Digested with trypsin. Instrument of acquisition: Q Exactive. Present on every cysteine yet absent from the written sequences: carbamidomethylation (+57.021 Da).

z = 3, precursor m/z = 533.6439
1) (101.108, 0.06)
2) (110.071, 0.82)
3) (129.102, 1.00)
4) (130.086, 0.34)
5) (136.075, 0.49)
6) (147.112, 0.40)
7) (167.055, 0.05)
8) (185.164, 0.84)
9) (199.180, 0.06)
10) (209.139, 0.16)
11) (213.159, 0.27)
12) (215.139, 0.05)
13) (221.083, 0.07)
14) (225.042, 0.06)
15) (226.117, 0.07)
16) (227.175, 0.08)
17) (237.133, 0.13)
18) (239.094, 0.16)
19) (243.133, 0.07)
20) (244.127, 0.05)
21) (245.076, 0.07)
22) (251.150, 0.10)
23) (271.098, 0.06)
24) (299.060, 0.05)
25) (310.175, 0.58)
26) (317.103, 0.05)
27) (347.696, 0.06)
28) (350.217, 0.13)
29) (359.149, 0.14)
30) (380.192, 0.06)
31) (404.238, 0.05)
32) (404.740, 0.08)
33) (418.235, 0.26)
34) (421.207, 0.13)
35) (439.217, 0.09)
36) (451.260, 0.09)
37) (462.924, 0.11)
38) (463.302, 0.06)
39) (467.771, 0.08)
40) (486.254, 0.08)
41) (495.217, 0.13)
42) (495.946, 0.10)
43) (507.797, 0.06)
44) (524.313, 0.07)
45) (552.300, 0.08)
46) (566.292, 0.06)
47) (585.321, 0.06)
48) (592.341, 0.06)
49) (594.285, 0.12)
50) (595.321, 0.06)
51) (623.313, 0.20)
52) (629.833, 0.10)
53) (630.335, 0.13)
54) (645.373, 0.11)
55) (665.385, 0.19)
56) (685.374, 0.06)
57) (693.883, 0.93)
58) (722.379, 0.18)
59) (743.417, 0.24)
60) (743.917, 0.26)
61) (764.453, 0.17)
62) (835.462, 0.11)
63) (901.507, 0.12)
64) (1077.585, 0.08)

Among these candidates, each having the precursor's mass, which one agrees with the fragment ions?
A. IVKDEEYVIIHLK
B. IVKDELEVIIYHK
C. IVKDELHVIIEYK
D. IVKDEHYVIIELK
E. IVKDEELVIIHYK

Pick C, IVKDELHVIIEYK. Matches (b and y ions) = 8 for A, 9 for B, 19 for C, 8 for D and 9 for E.

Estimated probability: 99%
Peaks accounted for: 101.108 imm. K; 110.071 imm. H; 129.102 y_1-H2O; 130.086 y_1-NH3; 136.075 imm. Y; 147.112 y_1; 185.164 a_2; 199.180 int II-CO; 209.139 int HV-CO; 213.159 b_2; 215.139 int EL-CO; 227.175 int II; 237.133 int HV; 243.133 int EL; 244.127 int KD; 245.076 int DE; 251.150 int LH; 310.175 y_2; 350.217 int LHV; 380.192 int ELH; 418.235 b_7²⁺; 421.207 y_3-H2O; 439.217 y_3; 451.260 y_7²⁺; 462.924 y_11³⁺; 463.302 int LHVI; 467.771 b_8²⁺; 486.254 int KDEL; 495.217 int DELH; 495.946 y_12³⁺; 507.797 y_8²⁺; 524.313 b_9²⁺; 552.300 y_4; 585.321 b_5; 629.833 y_10²⁺; 630.335 y_10²⁺+i; 645.373 b_11²⁺; 665.385 y_5; 685.374 y_11-NH3²⁺; 693.883 y_11²⁺; 743.417 y_12²⁺; 743.917 y_12²⁺+i; 764.453 y_6; 835.462 b_7; 901.507 y_7